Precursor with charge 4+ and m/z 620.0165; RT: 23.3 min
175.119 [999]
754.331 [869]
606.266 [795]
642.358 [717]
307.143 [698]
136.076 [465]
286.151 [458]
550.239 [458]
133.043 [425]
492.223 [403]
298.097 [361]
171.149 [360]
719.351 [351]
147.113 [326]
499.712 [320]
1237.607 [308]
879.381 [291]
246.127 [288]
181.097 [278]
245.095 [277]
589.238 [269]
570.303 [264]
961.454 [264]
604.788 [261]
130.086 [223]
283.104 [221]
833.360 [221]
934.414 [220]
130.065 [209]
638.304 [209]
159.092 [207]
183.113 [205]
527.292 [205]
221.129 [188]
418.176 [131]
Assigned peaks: 147.113 -> y_1 +K | 307.143 -> y_2 +C[Carbamidomethyl] | 492.223 -> y_4 +GQ | 606.266 -> y_5 +N | 719.351 -> y_6 +I | 879.381 -> y_7 +C[Carbamidomethyl] | 298.097 -> b_2 +HC[Carbamidomethyl] | 130.086 -> y_1-NH3 | 418.176 -> y_3-NH3 | 589.238 -> y_5-NH3 | 133.043 -> C(cam) immonium
Peptide candidates:
1. HC[Carbamidomethyl]KDIDEC[Carbamidomethyl]QQGNLC[Carbamidomethyl]INGQC[Carbamidomethyl]K (0.90)
Modifications: carbamidomethylation on C2, carbamidomethylation on C8, carbamidomethylation on C14 and carbamidomethylation on C19; Formula: C96H157N33O36S4; Theoretical neutral mass: 2476.0352 Da; Matched intensity: 34%; Bond coverage: 7 of 19; Protein: Latent-transforming growth factor beta-binding protein 1 (LTBP1, F6W6E8); Taxon: Equus caballus; Observed mass: 2476.037 Da

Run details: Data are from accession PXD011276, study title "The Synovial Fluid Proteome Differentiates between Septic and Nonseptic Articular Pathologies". The sample analysed here came from Equus caballus. The sample: material: synovial fluid; health: osteoarthritis; extract: ProteoMiner low-abundance protein enrichment, on-bead tryptic digest. Digestion was done with trypsin. The experiment used Q Exactive as its mass spectrometer.